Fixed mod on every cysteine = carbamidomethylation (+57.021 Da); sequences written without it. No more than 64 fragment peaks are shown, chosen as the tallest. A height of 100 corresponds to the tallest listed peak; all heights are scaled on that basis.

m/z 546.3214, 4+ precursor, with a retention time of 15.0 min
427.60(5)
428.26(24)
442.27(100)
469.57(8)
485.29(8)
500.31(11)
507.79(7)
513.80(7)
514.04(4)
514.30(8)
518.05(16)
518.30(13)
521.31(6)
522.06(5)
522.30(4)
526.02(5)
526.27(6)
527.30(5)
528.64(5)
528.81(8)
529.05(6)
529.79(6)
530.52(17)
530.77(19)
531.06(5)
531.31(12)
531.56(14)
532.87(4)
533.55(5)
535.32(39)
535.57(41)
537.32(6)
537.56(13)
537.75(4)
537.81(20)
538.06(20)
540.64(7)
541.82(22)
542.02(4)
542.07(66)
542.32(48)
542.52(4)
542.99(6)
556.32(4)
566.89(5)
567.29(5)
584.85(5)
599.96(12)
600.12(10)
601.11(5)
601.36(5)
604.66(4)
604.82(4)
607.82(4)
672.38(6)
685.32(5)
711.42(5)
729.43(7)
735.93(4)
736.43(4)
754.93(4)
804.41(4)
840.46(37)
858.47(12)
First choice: KAARERKATRREERLAAGL (probable)
Mods: none
Elemental formula: C90H164N36O27
Error: -0.1 ppm
Explained intensity: 43%
Bond coverage: 6 of 18
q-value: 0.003
Protein: Ribosomal protein L19 (CHLRE_02g075700v5, A8IA18)
Protein positions: 167-185
Observed mass: 2181.256 Da
Order not fixed by the main ion series: A2-E5, K7-R10, E13-L19
Peak annotations: y7 at 729.43 | y8 at 858.47 | y9++ at 507.79 | y13++ at 735.93 | y14+++ at 542.99 | y18++++ at 514.30 | b5 at 556.32 | b10++ at 584.85 | b11+++ at 442.27 | b12+++ at 485.29 | y7-H2O at 711.42 | y8-H2O at 840.46 | precursor-H2O++++ at 541.82 | precursor-NH3++++ at 542.07 | precursor-NH3++++ isotope at 542.32 | y13++ isotope at 736.43

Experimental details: This one is from Chlamydomonas reinhardtii. Native lysate fractionated on BioSep SEC-s-4000; fractions crosslinked with 0.5 mM DSSO for 1 h, ultrafiltered, reduced/alkylated, digested with trypsin or chymotrypsin, C18 desalted; Orbitrap Fusion Lumos, 135 min data-dependent MS2 (CID) and MS3 (HCD) crosslink method. Experimental condition: run type: fraction series; strain: UTEX 90; material: whole-cell native extract; treatment: DSSO crosslinking (0.5 mM, 1 hour); extract: size exclusion chromatography fraction of native extract; fraction: SEC fraction 16. Protease used: chymotrypsin. Acquisition: CID on Orbitrap Fusion Lumos.